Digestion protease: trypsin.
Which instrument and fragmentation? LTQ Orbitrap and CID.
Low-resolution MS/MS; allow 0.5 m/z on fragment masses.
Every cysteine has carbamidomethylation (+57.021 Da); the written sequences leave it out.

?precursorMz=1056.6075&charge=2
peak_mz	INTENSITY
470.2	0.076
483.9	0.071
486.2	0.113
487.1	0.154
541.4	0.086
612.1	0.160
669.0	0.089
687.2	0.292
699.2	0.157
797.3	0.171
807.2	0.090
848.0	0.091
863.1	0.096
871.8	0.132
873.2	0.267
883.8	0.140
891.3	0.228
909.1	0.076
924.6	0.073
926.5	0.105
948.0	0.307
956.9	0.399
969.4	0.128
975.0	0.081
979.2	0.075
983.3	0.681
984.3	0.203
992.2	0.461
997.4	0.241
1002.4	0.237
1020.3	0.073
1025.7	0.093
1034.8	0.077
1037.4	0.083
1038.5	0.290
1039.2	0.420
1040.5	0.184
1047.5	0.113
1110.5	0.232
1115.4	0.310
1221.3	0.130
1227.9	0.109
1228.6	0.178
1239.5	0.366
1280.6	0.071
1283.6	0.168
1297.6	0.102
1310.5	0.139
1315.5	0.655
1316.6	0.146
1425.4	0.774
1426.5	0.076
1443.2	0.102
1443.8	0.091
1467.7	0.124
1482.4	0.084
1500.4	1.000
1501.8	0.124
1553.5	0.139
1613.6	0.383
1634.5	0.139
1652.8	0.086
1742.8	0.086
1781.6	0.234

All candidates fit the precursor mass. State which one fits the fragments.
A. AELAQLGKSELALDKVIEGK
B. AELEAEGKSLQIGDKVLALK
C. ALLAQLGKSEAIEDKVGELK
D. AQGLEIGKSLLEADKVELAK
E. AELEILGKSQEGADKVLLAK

Best fit: D
Matching b and y ions: 2 for A, 5 for B, 3 for C, 27 for D and 7 for E.

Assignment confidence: confident
Peak labels: 612.1 b6, 669.0 b7, 687.2 y6, 797.3 b8, 807.2 y15 2+, 871.8 y16 2+, 873.2 y8, 891.3 b17 2+, 948.0 b18 2+ or y18-H2O 2+, 956.9 y18 2+, 969.4 a10, 979.2 b10-H2O, 983.3 b19 2+, 997.4 b10, 1002.4 y9, 1047.5 precursor-H2O 2+, 1110.5 b11, 1115.4 y10, 1228.6 y11, 1239.5 b12, 1297.6 y12-H2O, 1310.5 b13, 1315.5 y12, 1316.6 y12 M+1, 1425.4 b14, 1426.5 b14 M+1, 1443.8 y13, 1500.4 y14, 1553.5 b15, 1613.6 y15, 1652.8 b16, 1742.8 y16, 1781.6 b17